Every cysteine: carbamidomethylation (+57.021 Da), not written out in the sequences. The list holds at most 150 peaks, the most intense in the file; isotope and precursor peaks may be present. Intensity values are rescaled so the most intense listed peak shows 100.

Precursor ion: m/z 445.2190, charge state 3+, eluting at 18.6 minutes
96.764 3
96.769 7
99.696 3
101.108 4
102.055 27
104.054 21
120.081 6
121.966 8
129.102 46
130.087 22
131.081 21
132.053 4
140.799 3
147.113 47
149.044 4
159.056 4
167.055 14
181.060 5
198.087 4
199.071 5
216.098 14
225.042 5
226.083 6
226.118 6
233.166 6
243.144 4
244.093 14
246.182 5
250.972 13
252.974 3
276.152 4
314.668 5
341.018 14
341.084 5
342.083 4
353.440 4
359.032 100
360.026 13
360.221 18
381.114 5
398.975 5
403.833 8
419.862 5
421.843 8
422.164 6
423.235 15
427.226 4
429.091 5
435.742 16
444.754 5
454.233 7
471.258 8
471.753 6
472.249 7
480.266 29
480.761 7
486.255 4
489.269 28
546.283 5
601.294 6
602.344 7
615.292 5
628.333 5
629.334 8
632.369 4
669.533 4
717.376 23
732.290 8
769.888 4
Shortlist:
1. NEMNKDLENVK, near certain, 99%
Modifications: none
Calculated monoisotopic mass: 1332.6344 Da
Precursor error: +0.6 ppm
Matched intensity: 48%
Bond coverage: 9 of 10
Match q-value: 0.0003
Protein: Apolipoprotein A-I (Apoa1, P04639)
Position in protein: 107-117
Organism: Rattus norvegicus
Residues the ladder does not order: N1-E2
Fragment matches: y1 = 147.11, y2 = 246.18, y3 = 360.22, y4 = 489.27, y5 = 602.34, y6 = 717.38, y7++ = 423.24, y8++ = 480.27, b2 = 244.09, b6 = 732.29, y1-H2O = 129.10, y1-NH3 = 130.09, y4-H2O = 471.26, y4-NH3 = 472.25, y8-NH3++ = 471.75, y10-H2O++ = 601.29, b2-H2O = 226.08, a2 = 216.10, internal-KDLE = 486.26, K immonium = 101.11, E immonium = 102.06, M immonium = 104.05

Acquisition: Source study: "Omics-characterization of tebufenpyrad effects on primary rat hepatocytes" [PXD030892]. The material is from Rattus norvegicus. Cells lysed in IP lysis buffer; media proteins acetone-precipitated; urea denaturation, TCEP reduction, iodoacetamide alkylation, trypsin digestion, C18 tip desalting; LC-MS/MS on Q Exactive. Sample details: treatment: vehicle (DMSO); dose: 0 µM (1% DMSO); time: 24 h. Proteins were proteolysed with trypsin. Which instrument? Q Exactive.